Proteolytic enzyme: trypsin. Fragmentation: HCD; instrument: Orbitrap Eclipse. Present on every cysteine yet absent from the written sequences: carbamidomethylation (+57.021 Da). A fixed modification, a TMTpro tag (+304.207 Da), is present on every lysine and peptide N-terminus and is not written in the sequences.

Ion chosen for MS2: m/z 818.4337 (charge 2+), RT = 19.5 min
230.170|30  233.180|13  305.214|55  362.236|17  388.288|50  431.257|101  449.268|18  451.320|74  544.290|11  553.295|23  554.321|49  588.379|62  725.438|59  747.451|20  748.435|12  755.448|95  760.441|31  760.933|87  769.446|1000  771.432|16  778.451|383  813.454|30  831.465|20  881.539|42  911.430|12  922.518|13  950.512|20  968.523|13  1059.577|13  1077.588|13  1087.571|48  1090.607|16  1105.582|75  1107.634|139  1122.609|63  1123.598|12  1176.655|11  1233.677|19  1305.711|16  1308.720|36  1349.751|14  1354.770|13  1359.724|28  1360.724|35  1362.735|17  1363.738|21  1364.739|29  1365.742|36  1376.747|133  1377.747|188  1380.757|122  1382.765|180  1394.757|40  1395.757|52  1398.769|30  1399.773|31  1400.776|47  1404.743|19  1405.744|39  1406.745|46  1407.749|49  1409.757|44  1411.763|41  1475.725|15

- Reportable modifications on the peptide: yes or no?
  Yes, record phosphorylation on S2.

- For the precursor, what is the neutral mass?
  1634.853 Da, obtained as 2 × (m/z − 1.00728).

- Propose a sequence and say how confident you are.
  GS(ph)PERHHK 0.99

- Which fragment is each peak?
  451.32: y1 | 588.38: y2 | 725.44: y3 | 881.54: y4 | 1107.63: y6 | 554.32: y6(2+) | 362.24: b1 | 911.43: b5 | 1090.61: y6-NH3 | 1176.66: y7-H3PO4 | 431.26: b2-H3PO4 | 813.45: b5-H3PO4 | 950.51: b6-H3PO4 | 1087.57: b7-H3PO4 | 544.29: b7-H3PO4(2+) | 769.45: p-H3PO4(2+) | 305.21: tag ion